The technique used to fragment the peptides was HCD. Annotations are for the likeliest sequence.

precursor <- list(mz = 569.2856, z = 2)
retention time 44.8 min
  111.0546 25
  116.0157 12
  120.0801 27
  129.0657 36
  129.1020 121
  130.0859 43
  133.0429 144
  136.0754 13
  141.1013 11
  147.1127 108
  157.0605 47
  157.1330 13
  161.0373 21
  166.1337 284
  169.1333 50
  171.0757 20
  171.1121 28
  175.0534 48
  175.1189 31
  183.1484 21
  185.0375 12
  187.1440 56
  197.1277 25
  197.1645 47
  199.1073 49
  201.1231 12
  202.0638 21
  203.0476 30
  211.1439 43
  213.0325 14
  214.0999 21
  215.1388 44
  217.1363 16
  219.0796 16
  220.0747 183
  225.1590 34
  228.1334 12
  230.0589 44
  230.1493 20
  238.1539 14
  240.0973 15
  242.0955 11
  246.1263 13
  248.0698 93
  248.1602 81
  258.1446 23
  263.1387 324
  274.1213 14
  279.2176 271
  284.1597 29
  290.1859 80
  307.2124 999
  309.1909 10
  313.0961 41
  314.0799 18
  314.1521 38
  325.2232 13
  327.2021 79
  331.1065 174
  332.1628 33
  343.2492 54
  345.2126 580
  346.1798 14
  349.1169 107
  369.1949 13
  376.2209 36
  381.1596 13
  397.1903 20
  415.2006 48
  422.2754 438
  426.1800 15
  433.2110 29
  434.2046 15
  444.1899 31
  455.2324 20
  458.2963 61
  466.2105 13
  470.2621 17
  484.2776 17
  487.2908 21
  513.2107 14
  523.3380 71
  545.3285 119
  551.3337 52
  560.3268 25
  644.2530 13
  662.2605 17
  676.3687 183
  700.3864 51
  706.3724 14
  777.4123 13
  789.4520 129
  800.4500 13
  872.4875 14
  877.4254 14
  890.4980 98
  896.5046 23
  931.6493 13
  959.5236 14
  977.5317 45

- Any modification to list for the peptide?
  Yes - carbamidomethylation on C1.

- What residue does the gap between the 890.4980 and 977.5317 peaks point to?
  The separation is 87.0337, consistent with serine (S) at residue mass 87.0320.

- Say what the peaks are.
  147.1127 [y1 +K], 248.1602 [y2 +T], 345.2126 [y3 +P], 458.2963 [y4 +L], 545.3285 [y5 +S], 676.3687 [y6 +M], 789.4520 [y7 +L], 890.4980 [y8 +T], 977.5317 [y9 +S], 248.0698 [b2 +C(cam)S], 349.1169 [b3 +T], 129.1020 [y1-H2O], 130.0859 [y1-NH3], 230.1493 [y2-H2O], 327.2021 [y3-H2O], 872.4875 [y8-H2O], 959.5236 [y9-H2O], 230.0589 [b2-H2O], 331.1065 [b3-H2O], 444.1899 [b4-H2O], 662.2605 [b6-H2O], 133.0429 [a1], 220.0747 [a2], 314.1521 [int. LMS-H2O], 332.1628 [int. LMS], 346.1798 [int. TLM], 433.2110 [int. STLM]

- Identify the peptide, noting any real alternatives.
  C(cam)STLMSLPTK [secure]

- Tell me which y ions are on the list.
  y1, y2, y3, y4, y5, y6, y7, y8 and y9.

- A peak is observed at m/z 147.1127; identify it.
  That peak, m/z 147.1127, is y1: the last residue (K), charge 1+.